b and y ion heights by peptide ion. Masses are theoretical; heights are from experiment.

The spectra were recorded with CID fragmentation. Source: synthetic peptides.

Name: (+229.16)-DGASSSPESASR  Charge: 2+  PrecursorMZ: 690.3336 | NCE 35
[1035.470, 100%](y11) [960.447, 72%](b8) [420.220, 60%](y4) [734.352, 60%](b6)
[345.197, 53%](b1) [646.315, 47%](y6) [647.320, 32%](b5) [473.256, 29%](b3)
[733.348, 24%](y7) [1205.548, 23%](b11) [402.219, 19%](b2) [907.412, 19%](y9)
[820.380, 17%](y8) [978.449, 15%](y10) [1118.516, 15%](b10) [560.288, 14%](b4)
[1047.479, 13%](b9) [367.177, 4%](y7 2+) [489.728, 4%](y10 2+) [549.263, 4%](y5)
[410.693, 3%](y8 2+) [518.239, 3%](y11 2+) [262.151, 2%](y2) [333.188, 2%](y3)
[323.661, 1%](y6 2+) [454.209, 1%](y9 2+) [831.405, 1%](b7)

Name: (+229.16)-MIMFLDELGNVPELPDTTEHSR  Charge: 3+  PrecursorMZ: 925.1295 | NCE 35
[1281.607, 100%](y11) [942.428, 42%](y8) [641.307, 40%](y11 2+) [1492.774, 27%](b11)
[1109.557, 26%](b7) [865.488, 17%](b5) [747.863, 14%](y13 2+) [897.437, 11%](y16 2+)
[752.404, 10%](b4) [980.515, 10%](b6) [1393.706, 10%](b10) [730.348, 9%](y6)
[605.335, 8%](b3) [1222.641, 7%](b8) [528.253, 6%](y4) [1055.512, 6%](y9)
[1279.663, 6%](b9) [776.374, 5%](y14 2+) [690.841, 4%](y12 2+) [832.916, 4%](y15 2+)
[845.375, 4%](y7) [1380.675, 4%](y12) [1494.718, 4%](y13) [471.717, 3%](y8 2+)
[1184.554, 3%](y10) [399.210, 2%](y3) [474.295, 2%](b2) [629.300, 2%](y5)
[1085.027, 2%](y19 2+) [1256.619, 2%](b20 2+) [1300.135, 2%](b21 2+) [1551.740, 2%](y14)
[1718.870, 2%](b13) [1831.953, 1%](b14)

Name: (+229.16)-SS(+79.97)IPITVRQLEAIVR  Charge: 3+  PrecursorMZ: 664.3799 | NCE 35
[754.470, 100%](y13 2+) [697.928, 65%](y12 2+) [646.352, 44%](b9 2+) [649.401, 42%](y11 2+)
[859.476, 29%](b13 2+) [458.309, 22%](y4) [587.351, 22%](y5) [767.416, 21%](b11 2+)
[592.859, 19%](y10 2+) [828.494, 12%](y7) [597.285, 10%](b3) [702.894, 10%](b10 2+)
[802.934, 10%](b12 2+) [387.271, 8%](y3) [908.469, 8%](b6) [484.201, 7%](b2)
[492.801, 7%](y8 2+) [542.335, 7%](y9 2+) [582.323, 7%](b8 2+) [700.435, 6%](y6)
[807.422, 6%](b5) [837.969, 5%](y14 2+) [317.202, 4%](b1) [274.187, 3%](y2)
[694.337, 3%](b4) [414.751, 2%](y7 2+) [984.595, 2%](y8) [294.179, 1%](y5 2+)
[350.721, 1%](y6 2+) [1083.663, 1%](y9)

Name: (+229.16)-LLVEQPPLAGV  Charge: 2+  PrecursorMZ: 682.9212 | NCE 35
[812.508, 100%](b5) [553.334, 74%](y6) [1119.698, 11%](b8) [555.407, 8%](b3)
[456.282, 6%](y5) [810.436, 3%](y8) [909.561, 3%](b6) [246.145, 2%](y3)
[343.254, 1%](b1) [1190.735, 1%](b9)

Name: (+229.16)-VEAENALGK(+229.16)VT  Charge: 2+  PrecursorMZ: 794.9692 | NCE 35
[685.906, 100%](b9 2+) [735.440, 79%](b10 2+) [458.281, 18%](b2) [633.413, 17%](y4)
[772.404, 17%](b5) [956.525, 16%](b7) [658.361, 15%](b4) [843.441, 15%](b6)
[1131.657, 15%](y9) [931.577, 14%](y7) [746.497, 13%](y5) [1260.700, 13%](y10)
[329.239, 10%](b1) [1060.620, 8%](y8) [529.318, 7%](b3) [817.534, 7%](y6)
[1013.547, 6%](b8) [576.392, 4%](y3) [630.854, 2%](y10 2+) [530.814, 1%](y8 2+)
[1370.804, 1%](b9)

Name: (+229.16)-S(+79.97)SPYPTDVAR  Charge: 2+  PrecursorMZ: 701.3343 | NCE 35
[918.468, 100%](y8) [345.224, 88%](y3) [1005.500, 78%](y9) [658.352, 61%](y6)
[1057.444, 56%](b7) [744.317, 37%](b4) [397.169, 31%](b1) [821.415, 13%](y7)
[484.201, 12%](b2) [1227.550, 10%](b9) [460.251, 8%](y4) [581.253, 7%](b3)
[942.417, 6%](b6) [561.299, 5%](y5) [1156.512, 5%](b8) [246.156, 3%](y2)
[459.738, 3%](y8 2+) [841.369, 2%](b5) [329.680, 1%](y6 2+) [411.211, 1%](y7 2+)